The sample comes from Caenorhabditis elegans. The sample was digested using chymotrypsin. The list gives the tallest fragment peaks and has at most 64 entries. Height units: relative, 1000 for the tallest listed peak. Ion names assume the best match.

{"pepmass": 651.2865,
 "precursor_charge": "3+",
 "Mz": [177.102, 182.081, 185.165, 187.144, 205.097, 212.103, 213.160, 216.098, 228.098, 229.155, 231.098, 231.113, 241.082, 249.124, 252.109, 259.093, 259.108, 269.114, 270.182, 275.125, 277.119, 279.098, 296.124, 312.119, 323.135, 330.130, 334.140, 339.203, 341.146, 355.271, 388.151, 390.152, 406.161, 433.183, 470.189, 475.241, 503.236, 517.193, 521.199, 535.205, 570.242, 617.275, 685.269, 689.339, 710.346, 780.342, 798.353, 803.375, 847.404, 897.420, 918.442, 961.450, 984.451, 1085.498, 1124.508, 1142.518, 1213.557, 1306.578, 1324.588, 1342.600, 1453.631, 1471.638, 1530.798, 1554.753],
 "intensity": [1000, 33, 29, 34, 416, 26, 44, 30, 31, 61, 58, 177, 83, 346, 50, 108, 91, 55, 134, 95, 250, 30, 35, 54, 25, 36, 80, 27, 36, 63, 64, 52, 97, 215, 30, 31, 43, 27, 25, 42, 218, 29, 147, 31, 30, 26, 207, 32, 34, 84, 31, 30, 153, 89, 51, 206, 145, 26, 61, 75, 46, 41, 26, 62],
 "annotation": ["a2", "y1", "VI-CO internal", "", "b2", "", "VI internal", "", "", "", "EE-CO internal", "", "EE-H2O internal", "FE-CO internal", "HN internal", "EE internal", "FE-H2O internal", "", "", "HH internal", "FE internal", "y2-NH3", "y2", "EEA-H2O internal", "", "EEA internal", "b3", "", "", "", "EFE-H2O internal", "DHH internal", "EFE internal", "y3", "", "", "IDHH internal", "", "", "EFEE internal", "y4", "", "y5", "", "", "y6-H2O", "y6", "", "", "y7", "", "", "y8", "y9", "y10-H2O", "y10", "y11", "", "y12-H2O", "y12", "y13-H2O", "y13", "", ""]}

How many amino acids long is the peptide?
Length: 17 residues.

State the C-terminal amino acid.
Tyrosine, symbol Y.

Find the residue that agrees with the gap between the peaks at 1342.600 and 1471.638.
Gap of 129.038 observed, consistent with residue mass 129.043 for glutamate (E).

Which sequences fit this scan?
GFEFEEAGTSVIDHHNY - very high, 99%

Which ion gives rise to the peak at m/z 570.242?
Ion: y4. m/z: 570.242. Corresponds to the last 4 residues (HHNY), charge 1+.

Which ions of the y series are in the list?
y1, y2, y3, y4, y5, y6, y7, y8, y9, y10, y11, y12 and y13.

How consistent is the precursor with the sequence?
Compared with the calculated m/z (651.2867), the error amounts to -0.4 ppm.